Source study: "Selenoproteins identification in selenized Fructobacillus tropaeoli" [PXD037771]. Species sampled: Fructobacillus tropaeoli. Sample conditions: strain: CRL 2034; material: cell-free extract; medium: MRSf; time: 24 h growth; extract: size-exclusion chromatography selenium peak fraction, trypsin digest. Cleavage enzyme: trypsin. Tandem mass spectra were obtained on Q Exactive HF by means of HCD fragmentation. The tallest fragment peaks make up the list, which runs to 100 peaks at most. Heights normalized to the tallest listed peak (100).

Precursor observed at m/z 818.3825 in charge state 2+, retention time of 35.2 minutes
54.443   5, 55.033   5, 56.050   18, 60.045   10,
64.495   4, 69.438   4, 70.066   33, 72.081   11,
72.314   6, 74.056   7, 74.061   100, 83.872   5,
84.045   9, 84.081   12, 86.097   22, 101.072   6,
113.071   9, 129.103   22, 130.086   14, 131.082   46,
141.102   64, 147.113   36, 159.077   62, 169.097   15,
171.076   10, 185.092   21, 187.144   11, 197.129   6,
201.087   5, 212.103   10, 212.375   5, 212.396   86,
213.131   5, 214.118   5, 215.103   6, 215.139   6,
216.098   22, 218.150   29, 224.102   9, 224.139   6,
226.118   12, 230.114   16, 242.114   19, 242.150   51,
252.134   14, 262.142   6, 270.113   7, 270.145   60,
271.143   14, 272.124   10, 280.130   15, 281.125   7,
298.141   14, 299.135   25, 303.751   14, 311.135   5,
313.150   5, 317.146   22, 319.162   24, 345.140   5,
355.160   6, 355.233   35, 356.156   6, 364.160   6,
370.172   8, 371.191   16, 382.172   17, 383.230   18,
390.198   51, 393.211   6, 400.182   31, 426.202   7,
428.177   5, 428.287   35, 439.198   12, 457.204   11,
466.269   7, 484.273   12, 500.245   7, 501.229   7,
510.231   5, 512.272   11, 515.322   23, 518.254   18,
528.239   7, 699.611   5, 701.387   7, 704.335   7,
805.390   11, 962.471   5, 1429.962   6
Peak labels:
  147.113 y1 +K
  262.142 y2 +D
  319.162 y3 +G
  390.198 y4 +A
  518.254 y5 +Q
  704.335 y6 +W
  805.390 y7 +T
  159.077 b2 +SA
  216.098 b3 +G
  317.146 b4 +T
  129.103 y1-H2O
  130.086 y1-NH3
  500.245 y5-H2O
  501.229 y5-NH3
  299.135 b4-H2O
  400.182 b5-H2O
  457.204 b6-H2O
  528.239 b7-H2O
  60.045 a1
  131.082 a2
  212.103 internal-AGT-H2O
  230.114 internal-AGT
  72.081 Imm-V
  74.061 Imm-T
  84.045 Imm-E-H2O
  84.081 Imm-K-NH3
  101.072 Imm-Q
Rank 1: SAGTTGAEGVTWQAGDK
P(correct): 99%
Calculated mass: 1634.7536 Da; Mass error: -1.9 ppm; Explained intensity: 40%